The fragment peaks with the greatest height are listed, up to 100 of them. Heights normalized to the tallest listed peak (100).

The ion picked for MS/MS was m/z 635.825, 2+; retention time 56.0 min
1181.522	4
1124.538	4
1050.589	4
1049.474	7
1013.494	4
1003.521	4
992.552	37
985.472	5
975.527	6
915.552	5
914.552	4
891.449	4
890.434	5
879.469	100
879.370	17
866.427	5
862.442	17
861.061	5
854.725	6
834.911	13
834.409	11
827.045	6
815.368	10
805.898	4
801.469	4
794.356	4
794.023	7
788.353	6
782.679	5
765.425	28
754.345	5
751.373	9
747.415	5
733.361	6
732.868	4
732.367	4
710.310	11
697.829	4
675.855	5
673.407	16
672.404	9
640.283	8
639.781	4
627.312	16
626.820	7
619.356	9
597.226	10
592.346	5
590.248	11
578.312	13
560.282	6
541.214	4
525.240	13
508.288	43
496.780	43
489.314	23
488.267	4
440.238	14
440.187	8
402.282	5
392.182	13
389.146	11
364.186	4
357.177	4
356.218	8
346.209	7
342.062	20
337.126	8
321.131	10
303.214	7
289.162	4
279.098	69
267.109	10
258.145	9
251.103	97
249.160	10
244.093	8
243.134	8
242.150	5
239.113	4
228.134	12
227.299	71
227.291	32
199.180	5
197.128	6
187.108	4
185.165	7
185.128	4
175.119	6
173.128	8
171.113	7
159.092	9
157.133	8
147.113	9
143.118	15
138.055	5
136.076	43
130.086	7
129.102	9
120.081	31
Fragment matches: 120.08 imm F, 129.10 y1-H2O+, 130.09 y1-NH3+, 136.08 imm Y, 147.11 y1+, 187.11 int SV, 228.13 int IN, 244.09 int NE, 251.10 a2+, 279.10 b2+, 303.21 y2+, 357.18 int INE, 364.19 a3+, 392.18 b3+, 402.28 y3+, 440.24 y7++, 488.27 y8-NH3++, 489.31 y4+, 496.78 y8++, 578.31 y9++, 619.36 y5-NH3+, 626.82 parent-H2O++, 627.31 parent-NH3++, 747.42 y6-H2O+, 765.43 y6+, 862.44 y7-NH3+, 879.47 y7+, 975.53 y8-NH3+, 992.55 y8+, 1124.54 b9+
What it could be:
1. DYINEFSVRK (0.99)
Mods: none | Molecular formula: C57H87N15O18 | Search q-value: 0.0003 | Source protein: Complement component C9 (C9, P02748) | Residues: 500-509 | Organism: Homo sapiens | Peptide ends: one end was not made by the enzyme

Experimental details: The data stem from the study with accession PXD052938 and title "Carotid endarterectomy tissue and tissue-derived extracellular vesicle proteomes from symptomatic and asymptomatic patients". Sample origin: Homo sapiens. Digested with trypsin. Fragment spectra were generated by HCD and measured on Orbitrap Exploris 480.